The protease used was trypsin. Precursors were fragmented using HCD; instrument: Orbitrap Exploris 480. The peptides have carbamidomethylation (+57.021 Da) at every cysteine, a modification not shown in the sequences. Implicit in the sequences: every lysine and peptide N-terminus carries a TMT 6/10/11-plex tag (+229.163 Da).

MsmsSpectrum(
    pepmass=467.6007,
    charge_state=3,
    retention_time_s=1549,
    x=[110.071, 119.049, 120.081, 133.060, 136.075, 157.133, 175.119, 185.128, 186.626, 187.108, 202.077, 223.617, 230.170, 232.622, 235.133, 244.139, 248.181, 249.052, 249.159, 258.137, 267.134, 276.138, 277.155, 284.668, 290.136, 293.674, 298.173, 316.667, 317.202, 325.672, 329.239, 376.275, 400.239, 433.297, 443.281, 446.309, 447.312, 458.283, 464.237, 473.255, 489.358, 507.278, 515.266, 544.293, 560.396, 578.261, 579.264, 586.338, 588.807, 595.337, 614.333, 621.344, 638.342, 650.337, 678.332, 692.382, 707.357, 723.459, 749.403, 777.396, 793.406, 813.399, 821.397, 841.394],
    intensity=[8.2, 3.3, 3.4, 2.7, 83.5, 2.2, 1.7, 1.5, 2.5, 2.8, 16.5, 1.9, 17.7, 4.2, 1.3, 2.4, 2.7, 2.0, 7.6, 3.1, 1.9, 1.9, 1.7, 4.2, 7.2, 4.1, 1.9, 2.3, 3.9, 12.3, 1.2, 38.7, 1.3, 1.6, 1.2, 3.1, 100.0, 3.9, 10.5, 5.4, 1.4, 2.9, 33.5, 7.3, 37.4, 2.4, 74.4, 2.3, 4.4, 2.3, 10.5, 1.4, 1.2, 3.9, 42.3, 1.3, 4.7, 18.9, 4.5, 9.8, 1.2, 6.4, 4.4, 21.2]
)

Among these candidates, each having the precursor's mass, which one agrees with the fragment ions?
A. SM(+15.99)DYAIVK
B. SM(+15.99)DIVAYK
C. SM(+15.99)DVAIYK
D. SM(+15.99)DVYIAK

Which one? D, SM(+15.99)DVYIAK.

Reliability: 99%
Fragment assignments: 376.28: y1 | 447.31: y2 | 560.40: y3 | 723.46: y4 | 317.20: b1 | 464.24: b2 | 579.26: b3 | 678.33: b4 | 841.39: b5 | 400.24: b2-CH4SO | 515.27: b3-CH4SO | 614.33: b4-CH4SO | 777.40: b5-CH4SO | 650.34: a4 | 813.40: a5 | 157.13: int(IA-CO) | 185.13: int(IA) | 249.16: int(YI-CO) | 277.16: int(YI) | 136.08: imm Y | 230.17: intact tag